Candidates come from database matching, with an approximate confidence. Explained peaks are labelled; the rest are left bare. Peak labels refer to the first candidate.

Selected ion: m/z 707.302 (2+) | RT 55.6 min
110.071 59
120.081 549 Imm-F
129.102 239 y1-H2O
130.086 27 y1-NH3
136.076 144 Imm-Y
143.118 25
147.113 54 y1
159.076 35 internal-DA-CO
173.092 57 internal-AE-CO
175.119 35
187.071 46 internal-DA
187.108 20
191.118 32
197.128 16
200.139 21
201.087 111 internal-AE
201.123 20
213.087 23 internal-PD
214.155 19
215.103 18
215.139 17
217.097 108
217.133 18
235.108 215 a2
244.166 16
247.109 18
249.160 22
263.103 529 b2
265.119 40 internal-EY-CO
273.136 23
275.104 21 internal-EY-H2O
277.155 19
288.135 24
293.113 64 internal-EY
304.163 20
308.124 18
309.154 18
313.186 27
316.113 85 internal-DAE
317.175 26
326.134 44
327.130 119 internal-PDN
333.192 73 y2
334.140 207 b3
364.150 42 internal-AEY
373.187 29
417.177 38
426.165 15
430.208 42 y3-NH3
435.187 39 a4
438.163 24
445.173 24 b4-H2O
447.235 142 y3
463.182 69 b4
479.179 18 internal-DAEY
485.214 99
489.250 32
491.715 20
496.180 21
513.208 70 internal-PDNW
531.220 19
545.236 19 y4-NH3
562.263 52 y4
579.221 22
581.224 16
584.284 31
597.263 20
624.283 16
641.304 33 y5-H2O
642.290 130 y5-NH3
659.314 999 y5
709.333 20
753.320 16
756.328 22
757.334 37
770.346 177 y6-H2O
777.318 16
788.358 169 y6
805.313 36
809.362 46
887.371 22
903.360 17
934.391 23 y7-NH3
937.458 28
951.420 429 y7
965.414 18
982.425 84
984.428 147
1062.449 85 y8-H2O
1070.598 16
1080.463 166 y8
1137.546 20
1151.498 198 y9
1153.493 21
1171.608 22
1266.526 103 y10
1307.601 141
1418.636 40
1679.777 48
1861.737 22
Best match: FDAEYEPDNWK
Conf.: very high
Modified residues: none
Calculated monoisotopic mass: 1412.5885 Da
Matched intensity: 75%
Bond coverage: 10 of 10
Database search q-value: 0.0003
Measured neutral mass: 1412.589 Da
Stretches of unproven order: none

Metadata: Digestion protease: trypsin. Tandem mass spectra were obtained on Orbitrap Exploris 480.